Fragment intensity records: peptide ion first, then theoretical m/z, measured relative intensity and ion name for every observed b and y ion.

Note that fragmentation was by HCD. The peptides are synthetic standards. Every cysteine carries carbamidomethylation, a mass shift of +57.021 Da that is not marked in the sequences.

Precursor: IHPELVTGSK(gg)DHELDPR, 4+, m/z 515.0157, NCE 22
[175.119,2] (y1)
[251.150,25] (b2)
[272.172,100] (y2)
[345.203,5] (b6++)
[395.727,6] (b7++)
[423.206,2] (y10+++)
[456.888,15] (y11+++)
[477.246,6] (b4)
[489.911,2] (y12+++)
[500.283,2] (y4)
[519.927,1] (b13+++)
[590.330,42] (b5)
[595.964,44] (b15+++)
[602.971,24] (y15+++)
[605.794,5] (y9++)
[634.305,24] (y10++)
[646.336,1] (b11++)
[684.829,48] (y11++)
[689.398,21] (b6)
[714.865,1] (b12++)
[734.363,3] (y12++)
[790.446,1] (b7)
[790.905,1] (y13++)

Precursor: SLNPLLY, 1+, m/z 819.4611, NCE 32
[182.081,6] (y1)
[201.123,35] (b2)
[295.165,53] (y2)
[315.166,77] (b3)
[408.249,7] (y3)
[412.219,72] (b4)
[505.302,100] (y4)
[525.303,53] (b5)
[619.345,5] (y5)
[638.387,28] (b6)

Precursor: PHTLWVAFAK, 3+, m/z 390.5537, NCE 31
[147.113,58] (y1)
[218.150,65] (y2)
[235.119,73] (b2)
[336.167,24] (b3)
[365.218,45] (y3)
[436.255,100] (y4)
[449.251,35] (b4)
[535.324,39] (y5)
[635.330,21] (b5)
[721.403,8] (y6)

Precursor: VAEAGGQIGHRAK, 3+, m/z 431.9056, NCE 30
[147.113,5] (y1)
[171.113,47] (b2)
[218.150,5] (y2)
[284.669,2] (y5++)
[300.155,8] (b3)
[341.211,2] (y6++)
[374.251,13] (y3)
[405.241,3] (y7++)
[433.751,13] (y8++)
[462.262,50] (y9++)
[497.781,84] (y10++)
[511.310,12] (y4)
[562.302,98] (y11++)
[568.331,62] (y5)
[597.821,100] (y12++)
[681.415,29] (y6)
[809.474,6] (y7)
[866.495,9] (y8)
[923.517,17] (y9)
[994.554,9] (y10)

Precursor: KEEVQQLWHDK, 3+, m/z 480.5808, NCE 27
[147.113,10] (y1)
[200.103,2] (y3++)
[258.145,4] (b2)
[262.140,17] (y2)
[293.143,7] (y4++)
[307.661,22] (b5++)
[349.685,8] (y5++)
[371.690,10] (b6++)
[387.187,9] (b3)
[399.199,42] (y3)
[413.714,3] (y6++)
[428.232,1] (b7++)
[477.743,2] (y7++)
[486.256,45] (b4)
[521.272,1] (b8++)
[527.277,5] (y8++)
[585.278,100] (y4)
[589.801,2] (b9++)
[591.799,9] (y9++)
[614.314,31] (b5)
[647.315,18] (b10++)
[656.320,31] (y10++)
[698.362,56] (y5)
[742.373,29] (b6)
[826.421,26] (y6)
[855.457,7] (b7)
[954.479,3] (y7)
[1041.536,3] (b8)
[1053.548,1] (y8)